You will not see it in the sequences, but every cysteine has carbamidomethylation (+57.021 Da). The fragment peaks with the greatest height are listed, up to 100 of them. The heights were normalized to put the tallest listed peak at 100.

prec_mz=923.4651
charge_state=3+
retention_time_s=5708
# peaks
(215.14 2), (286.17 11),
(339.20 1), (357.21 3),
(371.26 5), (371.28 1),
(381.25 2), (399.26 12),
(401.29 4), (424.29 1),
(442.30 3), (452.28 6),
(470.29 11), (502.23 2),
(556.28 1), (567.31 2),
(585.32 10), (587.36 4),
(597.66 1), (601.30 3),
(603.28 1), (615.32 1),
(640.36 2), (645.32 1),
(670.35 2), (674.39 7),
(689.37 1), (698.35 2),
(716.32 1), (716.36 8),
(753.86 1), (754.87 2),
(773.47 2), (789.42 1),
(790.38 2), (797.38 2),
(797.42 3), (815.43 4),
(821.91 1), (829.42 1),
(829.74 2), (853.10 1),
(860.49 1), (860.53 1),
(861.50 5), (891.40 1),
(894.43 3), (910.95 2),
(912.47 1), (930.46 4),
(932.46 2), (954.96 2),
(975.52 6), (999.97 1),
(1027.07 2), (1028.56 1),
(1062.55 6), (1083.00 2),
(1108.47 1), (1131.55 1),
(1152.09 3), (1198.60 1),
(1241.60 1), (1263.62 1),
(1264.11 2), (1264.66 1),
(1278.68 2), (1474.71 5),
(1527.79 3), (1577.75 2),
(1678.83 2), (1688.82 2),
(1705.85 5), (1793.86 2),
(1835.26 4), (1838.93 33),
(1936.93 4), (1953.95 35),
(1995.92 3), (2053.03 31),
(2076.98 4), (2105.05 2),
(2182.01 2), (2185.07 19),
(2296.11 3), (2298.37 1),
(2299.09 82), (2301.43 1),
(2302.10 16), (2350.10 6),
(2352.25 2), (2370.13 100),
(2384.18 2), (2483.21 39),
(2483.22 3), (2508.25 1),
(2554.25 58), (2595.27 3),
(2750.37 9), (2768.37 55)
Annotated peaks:
ion	m/z
y3	401.29
y4	587.36
y5	674.39
y6	773.47
y7	860.49
y8	975.52
y9	1062.55
y13	1527.79
y14^2	821.91
y16	1838.93
y17	1953.95
y18	2053.03
y20	2299.09
y21	2370.13
y22	2483.22
y23	2554.25
b2	215.14
b3	286.17
b4	399.26
b5	470.29
b6	585.32
b7	716.36
b8	815.43
b9	930.46
b12	1241.60
b14^2	753.86
b15^2	797.38
b17	1793.86
b18^2	954.96
b19	1995.92
b21	2182.01
y16-18^2	910.95
y17-17	1936.93
b4-18	381.25
b5-18	452.28
b6-18	567.31
b7-18	698.35
b8-18	797.42
b16-18	1688.82
b20-18	2076.98
b21-17^2	1083.00
b22-18	2350.10
a4	371.26
a5	442.30
precursor	2768.37
First choice: TLALADMVDPVDHQSLSDSVSWLIR
Estimated confidence: firm
Runners-up: n/a
PTMs: none
Chemical formula: C121H194N32O40S
Precursor mass error: -4.2 ppm
Protein: Complement component 5 (c5, A0A8C9XJE4)
Residues: 1098-1122
Precursor neutral mass: 2767.373 Da
Order not shown by the fragments: T1-L2, P10-V11, H13-Q14, L23-R25

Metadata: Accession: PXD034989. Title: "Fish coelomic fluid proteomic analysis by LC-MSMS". The sample was digested using trypsin. Analysis was carried out on timsTOF Pro.